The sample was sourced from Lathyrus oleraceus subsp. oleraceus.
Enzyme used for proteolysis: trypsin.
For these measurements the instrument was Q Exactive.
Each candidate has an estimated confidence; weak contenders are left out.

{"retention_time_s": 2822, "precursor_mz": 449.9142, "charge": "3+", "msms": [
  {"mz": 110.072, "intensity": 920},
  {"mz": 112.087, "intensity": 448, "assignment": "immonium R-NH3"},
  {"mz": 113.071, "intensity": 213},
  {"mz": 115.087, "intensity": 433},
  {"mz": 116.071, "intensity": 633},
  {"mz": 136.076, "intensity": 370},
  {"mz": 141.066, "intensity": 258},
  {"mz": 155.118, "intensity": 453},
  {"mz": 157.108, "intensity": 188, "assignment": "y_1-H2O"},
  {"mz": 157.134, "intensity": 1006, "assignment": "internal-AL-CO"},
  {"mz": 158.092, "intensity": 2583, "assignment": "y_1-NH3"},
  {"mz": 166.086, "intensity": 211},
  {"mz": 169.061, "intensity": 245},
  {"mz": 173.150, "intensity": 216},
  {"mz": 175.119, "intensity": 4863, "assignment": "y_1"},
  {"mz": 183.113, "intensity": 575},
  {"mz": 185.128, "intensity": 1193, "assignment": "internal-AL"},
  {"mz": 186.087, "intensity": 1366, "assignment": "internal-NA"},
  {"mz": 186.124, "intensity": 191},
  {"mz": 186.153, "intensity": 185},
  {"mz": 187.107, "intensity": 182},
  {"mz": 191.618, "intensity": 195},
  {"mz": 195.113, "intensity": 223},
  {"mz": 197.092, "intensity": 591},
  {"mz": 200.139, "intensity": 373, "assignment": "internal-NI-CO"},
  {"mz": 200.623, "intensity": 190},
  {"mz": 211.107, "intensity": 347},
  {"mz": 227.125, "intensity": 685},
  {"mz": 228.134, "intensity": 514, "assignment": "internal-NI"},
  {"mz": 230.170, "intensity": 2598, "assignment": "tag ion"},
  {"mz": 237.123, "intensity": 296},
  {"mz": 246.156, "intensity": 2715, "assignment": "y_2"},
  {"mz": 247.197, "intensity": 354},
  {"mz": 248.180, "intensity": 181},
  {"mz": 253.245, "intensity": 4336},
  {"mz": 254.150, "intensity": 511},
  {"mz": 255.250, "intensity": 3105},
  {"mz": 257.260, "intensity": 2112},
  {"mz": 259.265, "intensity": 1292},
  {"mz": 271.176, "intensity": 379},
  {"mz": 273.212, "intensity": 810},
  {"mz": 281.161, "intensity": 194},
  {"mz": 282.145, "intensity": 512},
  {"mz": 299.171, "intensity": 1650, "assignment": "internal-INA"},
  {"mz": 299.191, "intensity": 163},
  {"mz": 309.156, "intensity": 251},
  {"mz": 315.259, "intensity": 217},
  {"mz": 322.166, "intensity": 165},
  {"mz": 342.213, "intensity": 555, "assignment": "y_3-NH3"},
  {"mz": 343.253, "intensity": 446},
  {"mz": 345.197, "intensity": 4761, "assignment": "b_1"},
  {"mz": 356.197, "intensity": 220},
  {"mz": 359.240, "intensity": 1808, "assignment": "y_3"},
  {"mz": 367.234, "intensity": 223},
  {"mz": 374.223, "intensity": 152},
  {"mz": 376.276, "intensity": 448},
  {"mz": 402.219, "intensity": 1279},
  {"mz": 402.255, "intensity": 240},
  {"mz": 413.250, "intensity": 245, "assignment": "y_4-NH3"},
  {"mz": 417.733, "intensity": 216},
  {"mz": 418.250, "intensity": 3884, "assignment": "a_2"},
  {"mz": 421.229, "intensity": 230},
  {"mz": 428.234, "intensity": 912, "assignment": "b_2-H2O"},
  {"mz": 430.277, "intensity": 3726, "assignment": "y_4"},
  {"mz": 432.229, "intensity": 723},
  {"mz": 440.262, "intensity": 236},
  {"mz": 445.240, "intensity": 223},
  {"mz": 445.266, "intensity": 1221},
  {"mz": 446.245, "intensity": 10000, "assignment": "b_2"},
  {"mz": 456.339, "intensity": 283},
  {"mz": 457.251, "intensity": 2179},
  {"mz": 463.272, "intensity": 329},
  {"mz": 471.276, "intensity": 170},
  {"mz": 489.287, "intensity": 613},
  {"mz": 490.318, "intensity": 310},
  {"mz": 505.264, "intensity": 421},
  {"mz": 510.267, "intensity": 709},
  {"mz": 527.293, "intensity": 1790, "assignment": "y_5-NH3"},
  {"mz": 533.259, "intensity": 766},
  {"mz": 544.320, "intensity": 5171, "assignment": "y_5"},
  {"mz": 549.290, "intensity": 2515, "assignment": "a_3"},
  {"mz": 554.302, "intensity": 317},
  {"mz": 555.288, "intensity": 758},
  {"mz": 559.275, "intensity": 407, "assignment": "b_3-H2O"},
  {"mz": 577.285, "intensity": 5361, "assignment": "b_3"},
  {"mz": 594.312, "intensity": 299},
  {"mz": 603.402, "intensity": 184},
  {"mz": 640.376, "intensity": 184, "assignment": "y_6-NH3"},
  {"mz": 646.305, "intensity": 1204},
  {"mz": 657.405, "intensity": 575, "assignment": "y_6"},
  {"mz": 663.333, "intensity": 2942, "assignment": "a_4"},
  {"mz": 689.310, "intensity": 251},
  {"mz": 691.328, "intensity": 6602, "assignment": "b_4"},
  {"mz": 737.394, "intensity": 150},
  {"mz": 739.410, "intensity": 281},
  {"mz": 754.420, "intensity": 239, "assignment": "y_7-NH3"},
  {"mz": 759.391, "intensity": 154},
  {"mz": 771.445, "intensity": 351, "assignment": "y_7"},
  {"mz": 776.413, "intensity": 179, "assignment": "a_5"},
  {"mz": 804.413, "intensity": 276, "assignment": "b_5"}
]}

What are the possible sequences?
(+229.16)-DTMNINALAR (confident, 99%)

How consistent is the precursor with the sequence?
That is an error of +2.1 ppm, since the calculated m/z is 449.9133.

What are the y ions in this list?
y1, y2, y3, y4, y5, y6 and y7.

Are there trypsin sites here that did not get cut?
None.

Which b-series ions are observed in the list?
b1, b2, b3, b4 and b5.